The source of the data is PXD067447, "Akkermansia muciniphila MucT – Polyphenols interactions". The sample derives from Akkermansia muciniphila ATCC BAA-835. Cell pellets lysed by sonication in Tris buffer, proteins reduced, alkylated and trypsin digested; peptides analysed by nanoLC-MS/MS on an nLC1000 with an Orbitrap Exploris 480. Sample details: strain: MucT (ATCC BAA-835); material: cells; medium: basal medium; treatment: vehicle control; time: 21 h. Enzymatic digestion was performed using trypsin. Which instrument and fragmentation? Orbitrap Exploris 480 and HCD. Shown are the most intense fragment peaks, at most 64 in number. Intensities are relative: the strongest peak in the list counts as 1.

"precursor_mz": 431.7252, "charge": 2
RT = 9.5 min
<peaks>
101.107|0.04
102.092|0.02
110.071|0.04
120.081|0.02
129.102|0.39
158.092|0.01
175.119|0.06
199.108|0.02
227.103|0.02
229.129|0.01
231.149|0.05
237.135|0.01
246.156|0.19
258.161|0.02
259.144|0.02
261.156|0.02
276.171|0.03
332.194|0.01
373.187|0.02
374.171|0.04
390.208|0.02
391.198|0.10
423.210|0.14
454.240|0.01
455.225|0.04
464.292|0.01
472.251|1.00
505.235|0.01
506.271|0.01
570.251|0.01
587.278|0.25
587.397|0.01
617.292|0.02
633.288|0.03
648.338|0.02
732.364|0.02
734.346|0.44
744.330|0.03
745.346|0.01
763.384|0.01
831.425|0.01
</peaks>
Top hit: KFDPEAR, 99%
Modified residues: none; Formula: C38H59N11O12; Calculated monoisotopic mass: 861.4345 Da; Precursor error: +1.6 ppm; Bond coverage: 5 of 6; Protein match: Nitroreductase (Amuc_2137, B2UPR8); Taxon: Akkermansia muciniphila; Order not fixed by the main ion series: P4-E5
Ions assigned:
175.12	y1
246.16	y2
472.25	y4
587.28	y5
734.35	y6
276.17	b2
391.20	b3
617.29	b5
158.09	y1-17
229.13	y2-17
454.24	y4-18
455.23	y4-17
570.25	y5-17
258.16	b2-18
259.14	b2-17
373.19	b3-18
374.17	b3-17
101.11	a1
423.21	prec-17^2
199.11	internal PE-28
227.10	internal PE
120.08	imm F